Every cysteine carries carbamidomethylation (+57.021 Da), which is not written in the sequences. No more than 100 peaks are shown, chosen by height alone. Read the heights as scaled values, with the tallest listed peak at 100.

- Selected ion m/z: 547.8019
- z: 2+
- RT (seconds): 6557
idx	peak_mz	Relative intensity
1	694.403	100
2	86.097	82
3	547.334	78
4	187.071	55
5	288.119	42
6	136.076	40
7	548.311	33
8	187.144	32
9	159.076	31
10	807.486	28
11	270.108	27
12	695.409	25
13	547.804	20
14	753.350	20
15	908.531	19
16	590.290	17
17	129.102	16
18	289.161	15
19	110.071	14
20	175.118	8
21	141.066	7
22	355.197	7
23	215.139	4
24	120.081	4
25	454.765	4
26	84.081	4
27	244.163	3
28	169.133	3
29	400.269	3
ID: GETLFFRPK (prob. 0.99)
Elemental formula: C52H79N13O13
Calculated mass: 1093.5920 Da
Mass error: -2.5 ppm
Share of listed intensity explained: 67%
Taxon: Pseudomonas putida
Residues whose order the peaks leave open: G1-E2, P8-K9
Fragment ions: 694.403 -> y5 | 86.097 -> immonium L/I | 187.071 -> b2 | 288.119 -> b3 | 187.144 -> TL-28 internal | 159.076 -> a2 | 807.486 -> y6 | 270.108 -> b3-18 | 695.409 -> y5 isotope | 547.804 -> parent^2+ | 908.531 -> y7 | 129.102 -> y1-18 | 215.139 -> TL internal | 120.081 -> immonium F | 454.765 -> y7^2+ | 84.081 -> immonium K-17 | 244.163 -> y2 | 400.269 -> y3

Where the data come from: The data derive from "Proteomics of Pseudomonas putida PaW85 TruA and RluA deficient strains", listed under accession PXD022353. The sample was taken from Pseudomonas putida KT2440. The sample: strain: PaW85 (KT2440 isogenic); material: whole cells; genotype: truA deletion; medium: M9 glucose + casamino acids; time: mid-log phase. Enzymatic digestion was performed using trypsin. The instrument was LTQ Orbitrap XL.